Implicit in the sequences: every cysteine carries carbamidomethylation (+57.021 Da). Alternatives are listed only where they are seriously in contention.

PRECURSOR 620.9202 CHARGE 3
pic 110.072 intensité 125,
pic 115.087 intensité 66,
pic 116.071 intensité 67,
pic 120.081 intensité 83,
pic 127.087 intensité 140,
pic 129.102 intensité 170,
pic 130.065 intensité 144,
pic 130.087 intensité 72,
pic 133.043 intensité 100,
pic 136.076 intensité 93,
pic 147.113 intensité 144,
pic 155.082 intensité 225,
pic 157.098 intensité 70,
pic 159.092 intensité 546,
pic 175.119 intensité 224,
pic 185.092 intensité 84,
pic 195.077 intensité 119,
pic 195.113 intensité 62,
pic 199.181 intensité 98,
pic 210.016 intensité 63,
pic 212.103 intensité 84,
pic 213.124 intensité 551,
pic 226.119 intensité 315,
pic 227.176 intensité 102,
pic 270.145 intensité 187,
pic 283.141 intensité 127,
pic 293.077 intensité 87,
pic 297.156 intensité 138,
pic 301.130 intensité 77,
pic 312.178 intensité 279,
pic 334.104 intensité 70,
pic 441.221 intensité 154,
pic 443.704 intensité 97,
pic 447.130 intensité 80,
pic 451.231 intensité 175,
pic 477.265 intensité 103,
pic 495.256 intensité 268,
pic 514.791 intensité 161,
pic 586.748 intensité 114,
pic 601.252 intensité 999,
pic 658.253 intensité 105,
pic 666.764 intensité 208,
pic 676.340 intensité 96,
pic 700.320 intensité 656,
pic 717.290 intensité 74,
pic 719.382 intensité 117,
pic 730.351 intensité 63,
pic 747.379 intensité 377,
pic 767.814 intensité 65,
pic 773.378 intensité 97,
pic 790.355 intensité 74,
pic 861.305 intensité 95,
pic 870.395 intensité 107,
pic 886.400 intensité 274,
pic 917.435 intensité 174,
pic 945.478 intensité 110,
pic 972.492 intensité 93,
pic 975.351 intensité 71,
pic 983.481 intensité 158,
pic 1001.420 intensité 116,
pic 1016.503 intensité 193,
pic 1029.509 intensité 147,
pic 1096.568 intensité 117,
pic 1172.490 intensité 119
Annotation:
ion	m/z
y1+ +R	175.119
y2+ +H	312.178
y3+ +E	441.221
y4+ +C	601.252
y4++	301.130
y5+ +V	700.320
y6+ +W	886.400
y6++	443.704
y7+ +D	1001.420
y9+ +GN	1172.490
y9++	586.748
y10++ +C	666.764
y11++ +T	717.290
y12++ +T	767.814
b2+ +NP	212.103
b9+	975.351
y10-NH3++	658.253
b2-NH3+	195.077
internal CGND	447.130
Imm-H	110.072
Imm-C(cam)	133.043
Imm-W	159.092
Putative IDs:
1) NPDTTCGNDWVCEHR | 99%
Precursor mass error: +3.9 ppm
Explained intensity: 44%
Cleavages seen: 12 of 14
Measured neutral mass: 1859.739 Da
Residues whose order the peaks leave open: N1-P2, G7-N8

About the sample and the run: The biological material was derived from Homo sapiens. Experimental condition: material: stimulated saliva; extract: LysC and trypsin digest; method: nano-LC C18 reversed phase, Q Exactive HF, top12 DDA HCD. Fragmentation | HCD.